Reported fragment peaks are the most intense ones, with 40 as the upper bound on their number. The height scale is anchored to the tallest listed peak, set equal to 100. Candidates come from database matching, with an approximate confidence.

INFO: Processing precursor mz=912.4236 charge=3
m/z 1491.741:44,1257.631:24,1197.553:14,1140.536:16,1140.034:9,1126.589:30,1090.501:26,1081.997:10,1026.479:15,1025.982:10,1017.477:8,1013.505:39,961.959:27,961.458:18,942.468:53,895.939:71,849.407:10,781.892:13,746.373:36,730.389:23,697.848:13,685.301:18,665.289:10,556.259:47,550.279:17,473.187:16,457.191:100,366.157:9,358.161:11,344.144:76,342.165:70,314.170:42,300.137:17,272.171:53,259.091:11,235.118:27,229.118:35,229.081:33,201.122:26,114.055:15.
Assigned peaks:
272.171 → y2 +PR
730.389 → y6
942.468 → y8 +PD
1013.505 → y9 +A
1126.589 → y10 +L
1257.631 → y11 +M
697.848 → y12 2+ +H
1491.741 → y13 +P
746.373 → y13 2+
781.892 → y14 2+ +A
895.939 → y16 2+ +PM
961.458 → y17 2+ +M
1025.982 → y18 2+ +E
1090.501 → y19 2+ +E
1140.034 → y20 2+ +V
1197.553 → y21 2+ +D
114.055 → b1 +(ac)-A
229.081 → b2 +D
342.165 → b3 +I
457.191 → b4 +D
556.259 → b5 +V
685.301 → b6 +E
314.170 → a3
201.122 → internal DI-CO
229.118 → internal DI
235.118 → internal PH
259.091 → internal EE
300.137 → internal PMA
344.144 → internal DID
358.161 → internal VEE
366.157 → internal PHM
473.187 → internal DVEE
550.279 → internal PHMLA
665.289 → internal PMAPHM
961.959 → y17 2+ iso1
1026.479 → y18 2+ iso1
1140.536 → y20 2+ iso1
Rank 1: (ac)-ADIDVEEMPMAPHMLAPDMVVEPR 99%
Modifications: acetylation on the N-terminus
Chemical formula: C117H187N29O38S4
Theoretical neutral mass: 2734.2475 Da
Share of listed intensity explained: 98%
Backbone bonds with an ion: 17 of 23
Source protein: Eukaryotic translation initiation factor 3 subunit B (AXG93_2646s1190, A0A176W7B0)
Location: 2-25
Species: Marchantia polymorpha
Order taken from the database: P9-M10, P17-D18, M19-E22, P23-R24

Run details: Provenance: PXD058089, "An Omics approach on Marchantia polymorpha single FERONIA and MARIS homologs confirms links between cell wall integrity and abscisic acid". The sample analysed here came from Marchantia polymorpha. The sample: run type: fraction series; material: thallus with rhizoids; pooled conditions: Tak-1, Tak-2, Mpfer-1, Mpmri-1; extract: strong cation exchange fractionation; fraction: SCX fraction 5. For digestion, trypsin was used. Which instrument and fragmentation? Q Exactive Plus and HCD.